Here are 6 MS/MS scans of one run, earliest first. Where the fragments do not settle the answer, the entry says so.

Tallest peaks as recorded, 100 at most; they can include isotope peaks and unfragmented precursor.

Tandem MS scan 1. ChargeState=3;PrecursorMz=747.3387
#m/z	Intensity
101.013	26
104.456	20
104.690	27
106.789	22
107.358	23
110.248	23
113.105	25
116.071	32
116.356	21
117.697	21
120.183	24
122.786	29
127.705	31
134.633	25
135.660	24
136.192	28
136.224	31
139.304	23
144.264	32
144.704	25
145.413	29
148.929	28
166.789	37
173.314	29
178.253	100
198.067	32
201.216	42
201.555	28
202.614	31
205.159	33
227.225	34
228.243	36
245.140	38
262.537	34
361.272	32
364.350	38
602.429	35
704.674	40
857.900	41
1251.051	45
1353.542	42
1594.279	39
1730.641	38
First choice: none found

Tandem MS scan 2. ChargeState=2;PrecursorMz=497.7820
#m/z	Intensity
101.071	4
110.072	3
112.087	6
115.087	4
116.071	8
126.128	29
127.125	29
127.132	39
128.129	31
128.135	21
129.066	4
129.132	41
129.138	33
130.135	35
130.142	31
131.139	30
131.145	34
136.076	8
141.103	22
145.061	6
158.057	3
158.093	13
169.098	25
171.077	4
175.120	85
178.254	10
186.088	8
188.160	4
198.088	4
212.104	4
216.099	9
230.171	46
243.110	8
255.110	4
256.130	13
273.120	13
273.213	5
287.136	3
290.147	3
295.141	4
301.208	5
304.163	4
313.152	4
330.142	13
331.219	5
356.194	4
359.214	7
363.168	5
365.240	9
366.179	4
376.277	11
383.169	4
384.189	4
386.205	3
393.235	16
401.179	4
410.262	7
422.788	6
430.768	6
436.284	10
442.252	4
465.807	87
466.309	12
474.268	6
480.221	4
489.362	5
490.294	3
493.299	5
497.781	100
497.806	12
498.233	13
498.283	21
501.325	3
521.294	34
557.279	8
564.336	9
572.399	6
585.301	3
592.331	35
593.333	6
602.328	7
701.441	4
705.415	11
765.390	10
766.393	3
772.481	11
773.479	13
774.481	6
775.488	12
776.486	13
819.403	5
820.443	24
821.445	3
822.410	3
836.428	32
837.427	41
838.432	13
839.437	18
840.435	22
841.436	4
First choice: no reliable match

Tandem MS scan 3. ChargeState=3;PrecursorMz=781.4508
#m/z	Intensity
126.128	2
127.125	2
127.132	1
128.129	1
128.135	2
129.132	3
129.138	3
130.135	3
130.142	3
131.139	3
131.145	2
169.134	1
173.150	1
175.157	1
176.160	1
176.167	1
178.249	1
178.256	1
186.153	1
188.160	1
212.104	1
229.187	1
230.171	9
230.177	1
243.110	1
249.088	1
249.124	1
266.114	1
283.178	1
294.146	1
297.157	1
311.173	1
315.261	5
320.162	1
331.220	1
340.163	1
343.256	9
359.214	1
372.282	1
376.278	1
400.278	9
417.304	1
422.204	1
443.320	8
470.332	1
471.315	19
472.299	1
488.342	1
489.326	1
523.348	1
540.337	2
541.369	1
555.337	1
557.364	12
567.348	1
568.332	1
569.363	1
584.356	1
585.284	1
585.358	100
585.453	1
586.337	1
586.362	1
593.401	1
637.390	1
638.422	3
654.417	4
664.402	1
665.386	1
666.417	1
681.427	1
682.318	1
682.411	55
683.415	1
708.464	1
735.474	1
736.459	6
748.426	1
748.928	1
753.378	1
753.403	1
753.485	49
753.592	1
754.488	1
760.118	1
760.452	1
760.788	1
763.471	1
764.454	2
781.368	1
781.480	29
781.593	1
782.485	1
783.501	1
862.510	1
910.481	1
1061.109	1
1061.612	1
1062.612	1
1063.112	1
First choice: (+229.16)-ELM(+15.99)PEEIK(+229.16)DIFFK(+229.16)
How sure: 0.50
Not ruled out: none of these (prob. 0.50)
Peak labels: reporter 126.128; reporter 127.125; reporter 127.132; reporter 128.129; reporter 128.135; reporter 129.132; reporter 129.138; reporter 130.135; reporter 130.142; reporter 131.139; reporter 131.145; cleaved tag 230.171; a1 331.220; b1 359.214; y1 376.278; b2 472.299; y2 523.348; b3-64 555.337; parent-64^3 760.118; parent-64^3 13C 760.452; parent-64^3 13C2 760.788; y4 783.501; y10^2 862.510

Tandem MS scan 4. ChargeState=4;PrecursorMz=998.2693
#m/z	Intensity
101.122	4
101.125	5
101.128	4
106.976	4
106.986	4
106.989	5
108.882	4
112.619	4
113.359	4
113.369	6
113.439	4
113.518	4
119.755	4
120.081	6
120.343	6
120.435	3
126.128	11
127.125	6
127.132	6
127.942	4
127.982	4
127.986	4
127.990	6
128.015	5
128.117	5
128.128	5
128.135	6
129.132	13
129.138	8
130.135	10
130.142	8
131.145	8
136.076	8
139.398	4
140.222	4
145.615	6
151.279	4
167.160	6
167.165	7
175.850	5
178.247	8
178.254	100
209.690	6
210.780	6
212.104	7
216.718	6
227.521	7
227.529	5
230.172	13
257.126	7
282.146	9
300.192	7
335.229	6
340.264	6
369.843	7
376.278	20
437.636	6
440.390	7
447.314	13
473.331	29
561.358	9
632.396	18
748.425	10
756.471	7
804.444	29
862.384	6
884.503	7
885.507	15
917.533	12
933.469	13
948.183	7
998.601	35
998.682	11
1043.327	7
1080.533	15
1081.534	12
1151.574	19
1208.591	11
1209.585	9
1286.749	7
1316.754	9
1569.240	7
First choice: (+229.16)-TNSWNTFAGQTTYFTAANEGIGLPTTVIGDANAK(+229.16)
How sure: 0.90
Not ruled out: nothing close
Mass error: +6.7 ppm | Intensity explained: 38% | Cleavages seen: 10 of 33
Peak labels: imm F 120.081; reporter 126.128; reporter 127.125; reporter 127.132; reporter 128.128; reporter 128.135; reporter 129.132; reporter 129.138; reporter 130.135; reporter 130.142; reporter 131.145; imm Y 136.076; cleaved tag 230.172; int(AGQ) 257.126; y1 376.278; y2 447.314; y3 561.358; y4 632.396; y6 804.444; y7 917.533; b6 933.469; b7 1080.533; b7 13C 1081.534; b8 1151.574; b9 1208.591; b9 13C 1209.585

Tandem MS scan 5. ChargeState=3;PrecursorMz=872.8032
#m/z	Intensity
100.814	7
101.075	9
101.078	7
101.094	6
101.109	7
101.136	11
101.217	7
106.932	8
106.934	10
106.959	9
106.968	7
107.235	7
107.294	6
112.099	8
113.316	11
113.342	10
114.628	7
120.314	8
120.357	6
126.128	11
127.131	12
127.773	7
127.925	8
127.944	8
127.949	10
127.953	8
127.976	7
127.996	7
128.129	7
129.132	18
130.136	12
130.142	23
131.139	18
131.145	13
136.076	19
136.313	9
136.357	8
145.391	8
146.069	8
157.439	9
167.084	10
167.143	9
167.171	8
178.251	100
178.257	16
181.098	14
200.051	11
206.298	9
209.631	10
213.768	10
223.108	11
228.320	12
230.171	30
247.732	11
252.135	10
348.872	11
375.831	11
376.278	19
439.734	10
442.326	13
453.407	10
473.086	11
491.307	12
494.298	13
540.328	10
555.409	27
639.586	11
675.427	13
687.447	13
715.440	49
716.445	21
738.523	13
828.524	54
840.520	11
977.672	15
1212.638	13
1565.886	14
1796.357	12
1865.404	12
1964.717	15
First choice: (+229.16)-VILC(+57.02)IPTAFC(+57.02)SYTGEALDK(+229.16)
How sure: 0.90
Not ruled out: nothing close
Mass error: +5.1 ppm | Intensity explained: 37% | Cleavages seen: 8 of 18
Peak labels: reporter 126.128; reporter 127.131; reporter 128.129; reporter 129.132; reporter 130.136; reporter 130.142; reporter 131.139; reporter 131.145; imm Y 136.076; cleaved tag 230.171; y1 376.278; b2 442.326; y2 491.307; b3 555.409; y4 675.427; a4 687.447; b4 715.440; b4 13C 716.445; b5 828.524; y9 1212.638

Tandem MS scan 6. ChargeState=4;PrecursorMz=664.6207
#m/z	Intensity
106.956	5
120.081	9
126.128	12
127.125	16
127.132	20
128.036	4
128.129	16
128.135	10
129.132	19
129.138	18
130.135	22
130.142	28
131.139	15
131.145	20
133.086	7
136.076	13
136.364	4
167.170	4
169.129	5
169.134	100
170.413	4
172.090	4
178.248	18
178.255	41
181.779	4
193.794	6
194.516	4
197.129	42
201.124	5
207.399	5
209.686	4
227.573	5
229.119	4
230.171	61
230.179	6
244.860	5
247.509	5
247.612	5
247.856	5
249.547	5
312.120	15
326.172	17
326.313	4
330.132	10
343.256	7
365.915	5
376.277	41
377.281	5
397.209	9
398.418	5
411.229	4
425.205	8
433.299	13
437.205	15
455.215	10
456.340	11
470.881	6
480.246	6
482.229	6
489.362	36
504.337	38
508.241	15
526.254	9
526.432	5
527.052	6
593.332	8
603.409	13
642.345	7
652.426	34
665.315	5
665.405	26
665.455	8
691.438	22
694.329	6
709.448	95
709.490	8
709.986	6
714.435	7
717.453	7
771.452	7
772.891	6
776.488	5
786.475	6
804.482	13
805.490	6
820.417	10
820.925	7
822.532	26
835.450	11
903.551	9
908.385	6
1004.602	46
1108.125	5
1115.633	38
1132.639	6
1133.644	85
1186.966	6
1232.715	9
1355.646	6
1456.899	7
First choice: none found

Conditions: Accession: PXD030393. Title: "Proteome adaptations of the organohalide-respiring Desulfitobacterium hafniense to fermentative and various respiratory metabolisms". The sample was taken from Desulfitobacterium hafniense DCB-2. Desulfitobacterium hafniense strain DCB-2 was grown in six conditions (pyruvate fermentation and five respiratory combinations of electron donors: pyruvate, lactate, H2; and acceptors: fumarate, the organohalide 3-chloro-4-hydroxyphenylacetate) to identify proteins linked to each energy metabolism. Triplicate cultures (18 samples) were split over two TMT10plex sets with a pooled bridge channel, each set fractionated into 12 OFF-Gel fractions. Sample details: strain: DCB-2; material: cells; extract: OFF-Gel peptide fraction; fraction: 02. The digest was prepared with trypsin. The mass spectrometer used was Orbitrap Fusion Lumos, with HCD as the fragmentation method.